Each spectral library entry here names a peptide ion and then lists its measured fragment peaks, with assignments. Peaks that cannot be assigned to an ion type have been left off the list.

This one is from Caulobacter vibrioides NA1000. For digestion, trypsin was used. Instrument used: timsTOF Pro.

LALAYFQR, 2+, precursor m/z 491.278
'276.132','1' <internal FQ>
'286.149','6' <y2-17>
'303.177','2' <y2>
'433.218','2' <y3-17>
'450.244','8' <y3>
'595.300','2' <y4-18>
'596.284','6' <y4-17>
'613.307','76' <y4>
'667.317','2' <y5-17>
'684.346','100' <y5>
'780.395','3' <y6-17>
'797.428','54' <y6>
'868.465','36' <y7>
Est. probability: 99%